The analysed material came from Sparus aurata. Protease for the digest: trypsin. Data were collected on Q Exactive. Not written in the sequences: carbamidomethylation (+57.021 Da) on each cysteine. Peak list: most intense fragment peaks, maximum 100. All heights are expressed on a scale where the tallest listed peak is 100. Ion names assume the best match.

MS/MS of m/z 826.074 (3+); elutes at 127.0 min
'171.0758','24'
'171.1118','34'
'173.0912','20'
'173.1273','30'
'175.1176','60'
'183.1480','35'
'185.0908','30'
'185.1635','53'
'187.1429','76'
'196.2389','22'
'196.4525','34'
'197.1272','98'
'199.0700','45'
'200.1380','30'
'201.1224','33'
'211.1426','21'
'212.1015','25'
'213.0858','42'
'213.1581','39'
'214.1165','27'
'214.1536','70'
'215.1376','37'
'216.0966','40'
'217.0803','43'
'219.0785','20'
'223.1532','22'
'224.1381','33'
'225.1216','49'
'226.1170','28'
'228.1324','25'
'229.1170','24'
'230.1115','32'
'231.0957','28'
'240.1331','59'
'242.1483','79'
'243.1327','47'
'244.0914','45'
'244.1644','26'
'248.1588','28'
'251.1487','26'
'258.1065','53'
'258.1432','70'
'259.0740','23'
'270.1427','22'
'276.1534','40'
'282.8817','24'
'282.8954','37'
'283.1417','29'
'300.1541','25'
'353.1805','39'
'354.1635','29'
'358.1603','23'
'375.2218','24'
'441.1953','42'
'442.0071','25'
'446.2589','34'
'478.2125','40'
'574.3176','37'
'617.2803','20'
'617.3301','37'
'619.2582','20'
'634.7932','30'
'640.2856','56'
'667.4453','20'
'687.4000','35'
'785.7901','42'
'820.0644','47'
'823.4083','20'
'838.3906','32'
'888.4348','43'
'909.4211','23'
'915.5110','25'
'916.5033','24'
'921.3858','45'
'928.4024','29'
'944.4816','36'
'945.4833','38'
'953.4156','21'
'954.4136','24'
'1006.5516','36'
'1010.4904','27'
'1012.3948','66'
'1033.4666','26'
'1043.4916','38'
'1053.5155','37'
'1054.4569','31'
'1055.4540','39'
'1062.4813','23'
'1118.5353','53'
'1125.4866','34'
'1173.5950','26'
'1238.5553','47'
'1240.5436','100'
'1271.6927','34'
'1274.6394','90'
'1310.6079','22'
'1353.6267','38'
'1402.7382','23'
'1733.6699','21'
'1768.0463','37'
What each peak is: y2 = 276.1534 | y3 = 375.2218 | y4 = 446.2589 | y5 = 574.3176 | y6 = 687.4000 | y8 = 915.5110 | y10 = 1173.5950 | y11 = 1274.6394 | y12 = 1402.7382 | y14^2+ = 823.4083 | y16^2+ = 944.4816 | y18^2+ = 1053.5155 | b2 = 242.1483 | y2-H2O = 258.1432 | b2-H2O = 224.1381 | b2-NH3 = 225.1216 | b3-H2O = 353.1805 | b3-NH3 = 354.1635 | b4-NH3 = 441.1953 | b8-H2O = 928.4024 | a2 = 214.1536 | prec-H2O^3+ = 820.0644 | int. AVE = 300.1541 | int. LED = 358.1603
Call: QLESMLEDQKTEEEVIQAVEK
Estimated confidence: confident
Molecular formula: C104H174N26O41S
Theoretical neutral mass: 2475.2051 Da
Bond coverage: 13 of 20
Protein match: Prosaposin (PSAP, A0A671YNA5)
Residues: 339-359
Taxon: Sparus aurata
Order taken from the database: Q1-L2, S4-M5, L6-E7, D8-Q9, E14-V15, E20-K21